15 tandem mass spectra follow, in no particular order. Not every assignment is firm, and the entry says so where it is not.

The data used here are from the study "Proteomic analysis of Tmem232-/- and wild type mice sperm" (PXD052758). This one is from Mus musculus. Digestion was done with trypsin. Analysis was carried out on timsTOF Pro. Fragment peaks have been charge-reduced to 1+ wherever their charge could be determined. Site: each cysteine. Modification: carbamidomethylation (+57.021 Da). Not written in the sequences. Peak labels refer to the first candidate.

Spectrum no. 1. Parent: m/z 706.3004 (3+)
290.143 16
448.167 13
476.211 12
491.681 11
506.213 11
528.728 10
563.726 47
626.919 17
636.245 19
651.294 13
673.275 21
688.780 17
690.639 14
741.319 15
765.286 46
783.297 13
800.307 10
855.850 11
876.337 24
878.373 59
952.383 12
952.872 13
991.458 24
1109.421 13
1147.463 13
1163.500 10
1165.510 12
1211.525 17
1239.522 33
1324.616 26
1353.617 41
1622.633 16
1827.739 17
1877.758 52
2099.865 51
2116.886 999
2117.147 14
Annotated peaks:
290.143 → y2 +DR
476.211 → y4 +AD
636.245 → y5 +C
765.286 → y6 +E
878.373 → y7 +L
991.458 → y8 +L
1163.500 → y10 +GD
1877.758 → y15
506.213 → b8²⁺
563.726 → b9²⁺ +D
1239.522 → b10 +L
741.319 → b12²⁺ +LE
1827.739 → b15 +CAD
800.307 → b6-NH3
1109.421 → b9-NH3
1211.525 → a10
2116.886 → parent
Possible peptides:
1. (+26)-VNKECCHGDLLECADDR | 80%
Precursor neutral mass: 2115.879 Da

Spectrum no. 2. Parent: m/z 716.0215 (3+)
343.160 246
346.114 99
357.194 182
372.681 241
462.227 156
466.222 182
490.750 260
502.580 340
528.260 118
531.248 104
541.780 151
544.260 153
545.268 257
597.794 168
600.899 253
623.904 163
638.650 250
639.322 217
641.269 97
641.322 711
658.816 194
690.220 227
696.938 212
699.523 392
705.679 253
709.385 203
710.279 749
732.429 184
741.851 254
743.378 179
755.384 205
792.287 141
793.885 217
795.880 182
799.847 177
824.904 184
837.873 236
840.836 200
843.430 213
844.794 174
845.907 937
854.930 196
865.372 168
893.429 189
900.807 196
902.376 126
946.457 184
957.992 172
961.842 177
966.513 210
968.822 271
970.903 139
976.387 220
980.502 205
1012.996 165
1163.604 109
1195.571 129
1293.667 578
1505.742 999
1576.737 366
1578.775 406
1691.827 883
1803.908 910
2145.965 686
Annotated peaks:
843.430 → y7
980.502 → y8 +H
490.750 → y8²⁺
597.794 → y10²⁺ +DV
1293.667 → y11 +V
1505.742 → y13 +PD
845.907 → y15²⁺ +NA
1803.908 → y16 +L
343.160 → b3 +DVQ
641.322 → b6 +LNA
793.885 → b15²⁺
Possible peptides:
1. DVQLNAPDVDVHGPEWNLK | 90%
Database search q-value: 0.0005 | Source protein: AHNAK nucleoprotein (Ahnak, E9Q616) | Precursor neutral mass: 2145.043 Da | Termini: one end was not made by the enzyme

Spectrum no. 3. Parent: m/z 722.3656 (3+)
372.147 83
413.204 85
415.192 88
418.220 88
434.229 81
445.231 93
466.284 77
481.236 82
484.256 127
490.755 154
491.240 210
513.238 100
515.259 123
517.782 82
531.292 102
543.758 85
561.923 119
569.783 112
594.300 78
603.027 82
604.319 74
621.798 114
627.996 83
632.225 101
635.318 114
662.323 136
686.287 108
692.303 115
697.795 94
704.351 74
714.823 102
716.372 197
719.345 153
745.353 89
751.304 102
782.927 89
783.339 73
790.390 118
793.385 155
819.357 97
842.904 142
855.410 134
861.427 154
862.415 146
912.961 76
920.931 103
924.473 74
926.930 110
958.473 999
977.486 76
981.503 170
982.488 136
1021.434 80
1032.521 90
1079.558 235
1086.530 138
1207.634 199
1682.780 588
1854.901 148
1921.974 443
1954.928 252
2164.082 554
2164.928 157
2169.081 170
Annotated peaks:
531.292 → y5
662.323 → y6 +M
719.345 → y7 +G
790.390 → y8 +A
861.427 → y9 +A
958.473 → y10 +P
515.259 → y11²⁺ +A
1086.530 → y12 +G
490.755 → b10²⁺
1079.558 → b11 +V
1207.634 → b13 +GA
604.319 → b13²⁺
716.372 → parent-H2O³⁺
Possible peptides:
1. GGLHTVAVMNVGAPAAGMN(deam)AAVR | 80%
Precursor neutral mass: 2164.075 Da

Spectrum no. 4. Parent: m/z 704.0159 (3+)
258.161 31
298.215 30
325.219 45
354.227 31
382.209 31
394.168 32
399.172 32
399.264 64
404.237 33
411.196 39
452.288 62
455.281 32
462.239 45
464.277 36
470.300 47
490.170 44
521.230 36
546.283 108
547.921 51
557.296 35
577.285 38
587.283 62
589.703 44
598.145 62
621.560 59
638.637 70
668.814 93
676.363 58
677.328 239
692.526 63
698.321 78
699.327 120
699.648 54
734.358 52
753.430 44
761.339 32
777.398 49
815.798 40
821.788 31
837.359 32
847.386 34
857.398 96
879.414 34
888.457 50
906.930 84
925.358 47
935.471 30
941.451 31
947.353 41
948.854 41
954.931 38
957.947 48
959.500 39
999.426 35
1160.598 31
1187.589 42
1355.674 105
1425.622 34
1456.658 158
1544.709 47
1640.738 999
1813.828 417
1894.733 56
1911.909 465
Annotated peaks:
546.283 → y5
677.328 → y6 +M
462.239 → y8²⁺ +FV
1456.658 → y13
1640.738 → y15 +PS
906.930 → y17²⁺ +TA
1911.909 → y18 +V
298.215 → b3 +VVV
399.264 → b4 +T
470.300 → b5 +A
888.457 → b9
959.500 → b10 +A
1187.589 → b12 +PM
847.386 → y16-H2O²⁺
452.288 → b5-H2O
Possible peptides:
1. VVVTAPSPDAPMFVMGVNEK with a sodium ion in place of a proton (+21.982 Da); the site is not settled | 40%
Precursor neutral mass: 2109.026 Da

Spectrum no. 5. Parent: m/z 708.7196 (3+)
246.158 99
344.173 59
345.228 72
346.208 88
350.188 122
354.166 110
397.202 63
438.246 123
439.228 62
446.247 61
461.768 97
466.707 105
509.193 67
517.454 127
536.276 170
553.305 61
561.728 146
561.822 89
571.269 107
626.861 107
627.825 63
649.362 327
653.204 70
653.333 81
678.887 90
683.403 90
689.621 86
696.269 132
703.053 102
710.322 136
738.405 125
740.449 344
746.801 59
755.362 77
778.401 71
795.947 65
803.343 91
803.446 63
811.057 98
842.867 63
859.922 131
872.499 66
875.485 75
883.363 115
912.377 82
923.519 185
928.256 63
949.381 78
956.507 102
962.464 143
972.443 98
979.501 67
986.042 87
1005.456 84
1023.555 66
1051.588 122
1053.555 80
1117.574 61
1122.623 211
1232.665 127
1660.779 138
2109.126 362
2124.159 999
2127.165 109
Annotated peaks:
246.158 → y2 +AR
345.228 → y3 +V
740.449 → y7
1051.588 → y10 +E(-h2o)SL
1122.623 → y11 +A
561.822 → y11²⁺
738.405 → y15²⁺
536.276 → b5
649.362 → b6 +I
803.446 → b8 +PG
923.519 → y9-NH3
461.768 → y9-H2O²⁺
553.305 → y11-NH3²⁺
1232.665 → y12-H2O
627.825 → b13-NH3²⁺
703.053 → parent-NH3³⁺
2124.159 → parent
Possible peptides:
1. GIHVEIPGAQAE(-h2o)SLGPLQVAR | 20%
2. GIHVEIPGAQAES(-h2o)LGPLQVAR | 20%
Too few site-determining ions to place the modification firmly.
Precursor neutral mass: 2123.137 Da

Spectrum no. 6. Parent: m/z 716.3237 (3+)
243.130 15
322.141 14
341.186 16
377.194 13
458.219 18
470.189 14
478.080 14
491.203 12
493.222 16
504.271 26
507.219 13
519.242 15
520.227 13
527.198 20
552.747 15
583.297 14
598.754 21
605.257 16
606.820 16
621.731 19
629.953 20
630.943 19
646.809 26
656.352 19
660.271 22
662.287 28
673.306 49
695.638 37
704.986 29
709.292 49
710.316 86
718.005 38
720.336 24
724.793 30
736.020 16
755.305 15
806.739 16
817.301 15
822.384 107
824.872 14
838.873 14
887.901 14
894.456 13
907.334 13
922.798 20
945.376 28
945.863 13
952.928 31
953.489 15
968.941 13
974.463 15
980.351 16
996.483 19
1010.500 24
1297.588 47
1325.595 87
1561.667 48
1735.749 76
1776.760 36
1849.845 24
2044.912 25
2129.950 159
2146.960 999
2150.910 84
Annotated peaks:
709.292 → y6
822.384 → y7 +L
724.793 → y13²⁺
1561.667 → y14 +I
1776.760 → y16 +SQ
952.928 → y17²⁺ +Q
673.306 → y18³⁺ +L
243.130 → b2 +EL
458.219 → b4 +QS
1325.595 → b12
1297.588 → a12
710.316 → parent-H2O³⁺
Possible peptides:
1. ELQSQISDTSVVLSMDNSR with a calcium ion in place of two protons (+37.947 Da); the site is not settled | 40%
Precursor neutral mass: 2145.949 Da

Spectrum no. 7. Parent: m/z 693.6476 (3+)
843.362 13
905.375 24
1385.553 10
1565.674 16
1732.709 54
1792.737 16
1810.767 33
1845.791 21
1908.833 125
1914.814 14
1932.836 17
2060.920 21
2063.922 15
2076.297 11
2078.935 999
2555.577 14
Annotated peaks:
905.375 → y15²⁺
1908.833 → y16 +V
1385.553 → b12
1732.709 → b15 +AFE
1845.791 → b16 +I
1932.836 → b17 +S
1792.737 → y15-NH3
1914.814 → b17-H2O
2078.935 → parent
Possible peptides:
1. GIVDQSQQAYQEAFEISK, carrying a calcium ion in place of two protons (+37.947 Da) at an undetermined site | 40%
Precursor neutral mass: 2077.921 Da

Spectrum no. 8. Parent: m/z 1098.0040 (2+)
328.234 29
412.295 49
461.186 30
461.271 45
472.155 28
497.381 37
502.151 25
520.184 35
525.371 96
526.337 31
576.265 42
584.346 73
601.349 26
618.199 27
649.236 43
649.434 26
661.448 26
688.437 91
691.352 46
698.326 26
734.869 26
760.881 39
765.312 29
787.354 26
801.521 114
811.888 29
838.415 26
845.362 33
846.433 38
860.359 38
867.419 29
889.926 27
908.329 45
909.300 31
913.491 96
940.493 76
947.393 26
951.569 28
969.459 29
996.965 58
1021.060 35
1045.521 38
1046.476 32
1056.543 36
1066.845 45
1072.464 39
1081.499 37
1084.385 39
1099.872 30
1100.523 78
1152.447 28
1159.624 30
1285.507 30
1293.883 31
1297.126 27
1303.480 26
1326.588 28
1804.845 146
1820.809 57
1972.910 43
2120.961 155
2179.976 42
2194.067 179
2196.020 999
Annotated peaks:
520.184 → y5
649.236 → y6 +E
412.295 → b4
525.371 → b5 +L
688.437 → b6 +Y
801.521 → b7 +L
1159.624 → b10 +DNE
838.415 → b14²⁺
1804.845 → b15 +E
1972.910 → b17-H2O
497.381 → a5
Possible peptides:
1. KVALLYLDNEEEEEEEGEG | 90%
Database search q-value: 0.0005 | Source protein: Synemin (Synm, Q70IV5) | Precursor neutral mass: 2193.993 Da | Termini: one end was not made by the enzyme

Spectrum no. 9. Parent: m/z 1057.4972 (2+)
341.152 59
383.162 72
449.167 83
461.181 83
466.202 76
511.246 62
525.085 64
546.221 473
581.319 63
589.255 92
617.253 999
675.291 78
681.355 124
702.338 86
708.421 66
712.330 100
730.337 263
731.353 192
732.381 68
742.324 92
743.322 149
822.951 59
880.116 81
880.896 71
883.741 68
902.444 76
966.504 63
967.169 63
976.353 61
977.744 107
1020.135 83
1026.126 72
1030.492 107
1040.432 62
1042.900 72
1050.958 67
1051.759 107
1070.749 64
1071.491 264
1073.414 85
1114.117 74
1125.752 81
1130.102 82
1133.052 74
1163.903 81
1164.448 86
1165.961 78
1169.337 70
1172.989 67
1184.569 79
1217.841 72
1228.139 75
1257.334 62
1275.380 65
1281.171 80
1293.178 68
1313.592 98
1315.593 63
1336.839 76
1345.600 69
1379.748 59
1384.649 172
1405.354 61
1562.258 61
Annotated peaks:
742.324 → y6
1071.491 → y9 +DTL
1184.569 → y10 +L
1313.592 → y11 +E
1384.649 → y12 +A
546.221 → b5
617.253 → b6 +A
730.337 → b7 +I
712.330 → b7-H2O
Possible peptides:
1. T(-h2o)AFDEAIAELDTLSEESYK | 15%
2. TAFD(-h2o)EAIAELDTLSEESYK | 10%
3. TAFDE(-h2o)AIAELDTLSEESYK | 10%
Too few site-determining ions to place the modification firmly.
Precursor neutral mass: 2112.980 Da

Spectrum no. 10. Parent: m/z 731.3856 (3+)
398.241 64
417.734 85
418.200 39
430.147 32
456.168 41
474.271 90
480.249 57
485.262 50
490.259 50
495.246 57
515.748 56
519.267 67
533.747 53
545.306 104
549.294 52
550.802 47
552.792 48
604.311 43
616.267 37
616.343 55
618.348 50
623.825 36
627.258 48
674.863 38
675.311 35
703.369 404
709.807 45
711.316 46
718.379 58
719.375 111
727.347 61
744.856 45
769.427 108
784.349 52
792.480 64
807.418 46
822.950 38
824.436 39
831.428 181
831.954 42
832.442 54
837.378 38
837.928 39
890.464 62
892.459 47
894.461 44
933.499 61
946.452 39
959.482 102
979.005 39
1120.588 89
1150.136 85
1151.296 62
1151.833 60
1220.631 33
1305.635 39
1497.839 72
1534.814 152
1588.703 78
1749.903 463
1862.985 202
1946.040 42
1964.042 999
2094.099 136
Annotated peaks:
474.271 → y4
545.306 → y5 +A
616.343 → y6 +A
703.369 → y7 +S
831.428 → y8 +Q
959.482 → y9 +Q
480.249 → y9²⁺
718.379 → y13²⁺
1534.814 → y14 +V
831.954 → y15²⁺ +Q
1749.903 → y16 +S
1862.985 → y17 +L
1964.042 → y18 +T
1120.588 → b10
822.950 → y15-H2O²⁺
1946.040 → y18-H2O
Possible peptides:
1. VETLSQVEVILQQSAADIAR, carrying a sodium ion in place of a proton (+21.982 Da) at an undetermined site | 90%
Source protein: Laminin subunit beta-1 (Lamb1, P02469) | Precursor neutral mass: 2191.135 Da

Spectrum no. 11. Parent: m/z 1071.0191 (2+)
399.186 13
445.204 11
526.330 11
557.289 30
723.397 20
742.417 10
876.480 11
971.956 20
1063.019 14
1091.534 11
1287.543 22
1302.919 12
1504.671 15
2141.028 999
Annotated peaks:
1287.543 → y11
557.289 → b5
723.397 → b7-H2O
2141.028 → parent
Possible peptides:
1. SLQDIIAILGMDELSEEDK, carrying a sodium ion in place of a proton (+21.982 Da) at an undetermined site | 40%
Precursor neutral mass: 2140.024 Da

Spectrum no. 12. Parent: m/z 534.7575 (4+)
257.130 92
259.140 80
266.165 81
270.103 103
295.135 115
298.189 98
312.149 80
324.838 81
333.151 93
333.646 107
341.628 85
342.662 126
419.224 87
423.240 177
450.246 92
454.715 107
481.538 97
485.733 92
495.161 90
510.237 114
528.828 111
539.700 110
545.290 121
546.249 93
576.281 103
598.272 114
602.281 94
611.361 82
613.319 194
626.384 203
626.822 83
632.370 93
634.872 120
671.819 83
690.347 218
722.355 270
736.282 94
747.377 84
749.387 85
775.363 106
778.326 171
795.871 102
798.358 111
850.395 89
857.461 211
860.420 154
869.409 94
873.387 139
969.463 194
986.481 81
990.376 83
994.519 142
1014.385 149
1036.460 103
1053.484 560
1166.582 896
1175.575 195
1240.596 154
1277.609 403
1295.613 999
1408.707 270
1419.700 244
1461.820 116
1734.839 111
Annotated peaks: none made
Possible peptides: unassigned
Precursor neutral mass: 2135.001 Da

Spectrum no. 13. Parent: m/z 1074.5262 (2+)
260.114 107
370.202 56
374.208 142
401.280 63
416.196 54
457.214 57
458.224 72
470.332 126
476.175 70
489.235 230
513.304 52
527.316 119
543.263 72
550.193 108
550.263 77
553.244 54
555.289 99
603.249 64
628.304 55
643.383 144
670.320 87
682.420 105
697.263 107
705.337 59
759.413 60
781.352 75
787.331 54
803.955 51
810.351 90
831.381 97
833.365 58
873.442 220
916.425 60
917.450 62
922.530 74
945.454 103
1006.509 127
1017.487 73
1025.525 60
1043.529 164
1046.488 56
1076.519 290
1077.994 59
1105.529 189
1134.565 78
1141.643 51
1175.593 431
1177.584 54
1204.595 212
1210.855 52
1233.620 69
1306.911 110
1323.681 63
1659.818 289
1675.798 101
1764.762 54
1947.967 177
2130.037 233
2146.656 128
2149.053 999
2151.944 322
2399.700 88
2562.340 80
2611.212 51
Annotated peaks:
401.280 → y3 +ILR
643.383 → y6 +GNA
873.442 → y8 +N(deam)D
1105.529 → y10 +MT
1204.595 → y11 +V
1659.818 → y16
374.208 → b3 +M(ox)LL
489.235 → b4 +D
831.381 → b8
1043.529 → b10 +IV
1025.525 → b10-H2O
457.214 → int LDPM
Possible peptides:
1. M(ox)LLDPMGGIVMTN(deam)DGNAILR | 85%
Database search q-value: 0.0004 | Source protein: T-complex protein 1 subunit gamma (Cct3, P80318) | Precursor neutral mass: 2147.038 Da

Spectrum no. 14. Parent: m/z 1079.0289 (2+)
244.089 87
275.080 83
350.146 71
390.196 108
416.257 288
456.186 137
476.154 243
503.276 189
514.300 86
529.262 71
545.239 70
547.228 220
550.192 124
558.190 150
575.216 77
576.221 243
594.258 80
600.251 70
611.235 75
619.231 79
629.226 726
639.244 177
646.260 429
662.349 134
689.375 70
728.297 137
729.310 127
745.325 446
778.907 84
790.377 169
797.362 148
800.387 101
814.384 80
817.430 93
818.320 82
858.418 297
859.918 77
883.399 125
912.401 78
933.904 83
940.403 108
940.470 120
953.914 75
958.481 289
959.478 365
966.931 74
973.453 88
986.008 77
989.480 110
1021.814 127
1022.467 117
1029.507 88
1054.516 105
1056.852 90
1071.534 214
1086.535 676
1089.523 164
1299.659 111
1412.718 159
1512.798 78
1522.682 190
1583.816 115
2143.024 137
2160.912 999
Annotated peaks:
416.257 → y4
790.377 → y8
958.481 → y10 +PA
1029.507 → y11 +A
1086.535 → y12 +G
1299.659 → y14 +NV
1412.718 → y15 +I
476.154 → b4
575.216 → b5 +V
646.260 → b6 +A
745.325 → b7 +V
858.418 → b8 +I
1071.534 → b10 +NV
558.190 → b5-NH3
629.226 → b6-NH3
728.297 → b7-NH3
1054.516 → b10-NH3
547.228 → a5
275.080 → int NC
Possible peptides:
1. SNCNVAVINVGAPAAGMN(deam)AAVR | 85%
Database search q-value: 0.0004 | Source protein: ATP-dependent 6-phosphofructokinase, platelet type (Pfkp, Q9WUA3) | Precursor neutral mass: 2156.043 Da

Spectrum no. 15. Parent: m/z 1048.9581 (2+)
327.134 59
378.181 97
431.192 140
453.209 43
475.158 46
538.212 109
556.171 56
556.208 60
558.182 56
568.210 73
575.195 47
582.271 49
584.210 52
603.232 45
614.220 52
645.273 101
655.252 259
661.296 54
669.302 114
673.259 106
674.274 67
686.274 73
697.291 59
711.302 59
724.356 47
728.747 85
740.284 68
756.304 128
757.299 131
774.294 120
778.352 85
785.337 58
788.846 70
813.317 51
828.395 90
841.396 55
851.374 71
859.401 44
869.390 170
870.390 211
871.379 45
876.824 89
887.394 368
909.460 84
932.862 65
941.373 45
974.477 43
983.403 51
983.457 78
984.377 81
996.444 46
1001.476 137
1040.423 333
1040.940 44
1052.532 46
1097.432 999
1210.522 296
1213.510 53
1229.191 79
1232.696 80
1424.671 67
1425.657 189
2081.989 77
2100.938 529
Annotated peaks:
378.181 → y3 +CAK
538.212 → y4 +C
983.403 → y9
1040.423 → y10 +G
1097.432 → y11 +G
1210.522 → y12 +I
1424.671 → y14 +TI
673.259 → b7
774.294 → b8 +T
887.394 → b9 +I
556.171 → b6-H2O
655.252 → b7-H2O
756.304 → b8-H2O
869.390 → b9-H2O
983.457 → b10-NH3
859.401 → a9
Possible peptides:
1. ATSN(-nh3)GCVTIIGGGDTATCCAK | 30%
Precursor neutral mass: 2095.902 Da